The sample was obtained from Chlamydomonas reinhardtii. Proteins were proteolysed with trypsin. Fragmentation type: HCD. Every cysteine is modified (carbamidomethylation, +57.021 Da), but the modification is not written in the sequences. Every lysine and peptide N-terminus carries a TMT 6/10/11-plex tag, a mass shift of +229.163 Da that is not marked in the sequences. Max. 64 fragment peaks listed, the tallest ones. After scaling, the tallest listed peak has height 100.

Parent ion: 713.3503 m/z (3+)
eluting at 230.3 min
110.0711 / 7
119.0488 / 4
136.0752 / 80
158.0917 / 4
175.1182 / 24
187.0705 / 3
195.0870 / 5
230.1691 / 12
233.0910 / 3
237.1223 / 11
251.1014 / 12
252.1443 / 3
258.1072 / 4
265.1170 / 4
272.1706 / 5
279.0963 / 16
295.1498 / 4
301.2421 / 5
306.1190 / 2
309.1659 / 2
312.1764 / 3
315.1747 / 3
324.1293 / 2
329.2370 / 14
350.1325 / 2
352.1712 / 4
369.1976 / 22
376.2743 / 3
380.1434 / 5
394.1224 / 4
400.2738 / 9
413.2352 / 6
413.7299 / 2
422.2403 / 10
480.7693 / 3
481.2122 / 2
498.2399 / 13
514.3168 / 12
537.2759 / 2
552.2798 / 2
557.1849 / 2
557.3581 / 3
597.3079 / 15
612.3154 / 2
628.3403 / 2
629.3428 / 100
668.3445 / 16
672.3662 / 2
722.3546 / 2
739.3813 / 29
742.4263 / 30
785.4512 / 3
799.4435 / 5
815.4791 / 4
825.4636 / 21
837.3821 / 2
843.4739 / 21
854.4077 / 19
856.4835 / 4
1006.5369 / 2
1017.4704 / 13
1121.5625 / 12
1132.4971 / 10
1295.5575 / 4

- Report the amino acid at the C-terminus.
  R, arginine.

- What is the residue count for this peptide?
  17 residues in total.

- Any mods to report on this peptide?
  No, none.

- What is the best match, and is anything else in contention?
  VANDLTYDYDAAVEGHR
Conf.: very strong

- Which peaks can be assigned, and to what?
  110.0711	immonium H
136.0752	immonium Y
158.0917	y1-NH3
175.1182	y1
187.0705	int. DA
195.0870	int. GH
230.1691	cleaved tag
237.1223	int. TY-CO
251.1014	int. YD-CO
258.1072	int. DAA
265.1170	int. TY
279.0963	int. YD
295.1498	y2-NH3
301.2421	a1
306.1190	int. EGH-H2O
312.1764	y2
324.1293	int. EGH
329.2370	b1
350.1325	int. YDA
352.1712	y3-NH3
369.1976	y3
380.1434	int. TYD
394.1224	int. DYD
400.2738	b2
481.2122	y4-NH3
498.2399	y4
514.3168	b3
557.1849	int. YDYD
597.3079	y5
612.3154	b4-NH3
629.3428	b4
668.3445	y6
722.3546	y7-NH3
739.3813	y7
742.4263	b5
815.4791	a6
825.4636	b6-H2O
837.3821	y8-NH3
843.4739	b6
854.4077	y8
1006.5369	b7
1017.4704	y9
1121.5625	b8
1132.4971	y10
1295.5575	y11

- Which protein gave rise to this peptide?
  Uncharacterized protein (CHLRE_14g631650v5, A0A2K3CYS3), residues 647 to 663.

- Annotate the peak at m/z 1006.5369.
  The peak at m/z 1006.5369 is b7: the first 7 residues (VANDLTY), charge 1+.